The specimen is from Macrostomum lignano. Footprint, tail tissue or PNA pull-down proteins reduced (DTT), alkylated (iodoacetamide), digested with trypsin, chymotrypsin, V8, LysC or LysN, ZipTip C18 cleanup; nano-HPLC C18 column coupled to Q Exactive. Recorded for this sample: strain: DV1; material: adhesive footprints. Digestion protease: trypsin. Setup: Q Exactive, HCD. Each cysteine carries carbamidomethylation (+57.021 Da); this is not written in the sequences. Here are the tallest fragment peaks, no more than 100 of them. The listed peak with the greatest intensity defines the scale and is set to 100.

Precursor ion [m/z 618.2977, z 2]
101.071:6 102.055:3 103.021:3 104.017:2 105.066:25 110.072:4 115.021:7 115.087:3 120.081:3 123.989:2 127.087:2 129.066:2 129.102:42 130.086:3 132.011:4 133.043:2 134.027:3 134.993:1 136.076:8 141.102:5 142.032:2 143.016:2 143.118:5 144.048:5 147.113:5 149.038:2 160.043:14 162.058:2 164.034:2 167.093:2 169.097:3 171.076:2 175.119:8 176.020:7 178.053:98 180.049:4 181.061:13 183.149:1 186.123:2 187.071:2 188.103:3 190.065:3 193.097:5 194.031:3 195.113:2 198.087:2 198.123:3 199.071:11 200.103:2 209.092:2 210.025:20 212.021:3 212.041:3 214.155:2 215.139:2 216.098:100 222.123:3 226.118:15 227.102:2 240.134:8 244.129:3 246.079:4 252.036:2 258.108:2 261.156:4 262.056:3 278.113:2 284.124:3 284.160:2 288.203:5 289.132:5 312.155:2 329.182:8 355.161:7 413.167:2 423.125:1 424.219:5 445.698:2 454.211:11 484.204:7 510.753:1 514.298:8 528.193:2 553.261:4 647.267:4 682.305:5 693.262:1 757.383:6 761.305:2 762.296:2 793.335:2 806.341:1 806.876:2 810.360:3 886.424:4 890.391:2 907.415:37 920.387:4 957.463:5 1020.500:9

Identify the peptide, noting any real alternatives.
SQLPQEEYNK [0.99]

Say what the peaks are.
101.071 [imm Q], 102.055 [imm E], 129.102 [y1-H2O], 130.086 [y1-NH3], 136.076 [imm Y], 147.113 [y1], 188.103 [a2], 198.087 [b2-H2O], 199.071 [b2-NH3], 216.098 [b2], 244.129 [y2-NH3], 261.156 [y2], 312.155 [b3-NH3], 329.182 [b3], 355.161 [int(PQE)], 424.219 [y3], 445.698 [y7-NH3^2+], 454.211 [y7^2+], 484.204 [int(PQEE)], 510.753 [y8^2+], 553.261 [y4], 647.267 [int(PQEEY)], 682.305 [y5], 761.305 [int(PQEEYN)], 793.335 [y6-NH3], 810.360 [y6], 890.391 [y7-NH3], 907.415 [y7], 1020.500 [y8]

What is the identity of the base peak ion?
Identity of m/z 216.098: b2 - the first 2 residues (SQ), charge 1+.

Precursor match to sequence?
The calculated m/z comes out at 618.2988, for an error of -1.7 ppm.